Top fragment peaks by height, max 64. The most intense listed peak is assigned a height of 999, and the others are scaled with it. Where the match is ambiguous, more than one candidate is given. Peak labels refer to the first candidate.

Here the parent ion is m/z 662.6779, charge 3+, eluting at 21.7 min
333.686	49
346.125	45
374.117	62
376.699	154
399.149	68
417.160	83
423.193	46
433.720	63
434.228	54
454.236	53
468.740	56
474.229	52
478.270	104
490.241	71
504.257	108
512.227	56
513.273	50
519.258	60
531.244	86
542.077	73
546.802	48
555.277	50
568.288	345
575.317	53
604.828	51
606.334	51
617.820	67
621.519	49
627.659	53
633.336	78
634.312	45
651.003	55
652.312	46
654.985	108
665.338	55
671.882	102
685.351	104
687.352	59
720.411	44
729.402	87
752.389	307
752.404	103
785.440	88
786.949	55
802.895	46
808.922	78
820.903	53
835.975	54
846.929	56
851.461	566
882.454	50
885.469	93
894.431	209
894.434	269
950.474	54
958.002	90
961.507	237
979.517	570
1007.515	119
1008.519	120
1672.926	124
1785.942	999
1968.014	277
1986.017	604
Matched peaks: 752.389 = y6, 376.699 = y6 2+, 851.461 = y7, 979.517 = y8, 546.802 = y9 2+, 671.882 = y11 2+, 785.440 = y13 2+, 835.975 = y14 2+, 1785.942 = y15, 958.002 = y16 2+, 417.160 = b4, 894.431 = b8, 1007.515 = b9, 504.257 = b9 2+, 568.288 = b10 2+, 617.820 = b11 2+, 961.507 = y8-H2O, 399.149 = b4-H2O, 512.227 = b5-H2O, 1986.017 = p, 346.125 = int(EDT), 519.258 = int(YNQI), 1008.519 = b9 13C
Possible identities: {"AEDTLNHLIQVYNQISK": "confident, 99%"}
Elemental formula: C87H140N24O29 | Calculated monoisotopic mass: 1985.0218 Da | Error: -5.0 ppm | Share of listed intensity explained: 62% | Cleavages seen: 9 of 16 | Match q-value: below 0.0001 | Source protein: non-specific protein-tyrosine kinase (Amuc_2078, B2UPB6) | Measured neutral mass: 1985.012 Da

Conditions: The sample was obtained from Akkermansia muciniphila ATCC BAA-835. The protease here was trypsin. The data come from timsTOF Pro.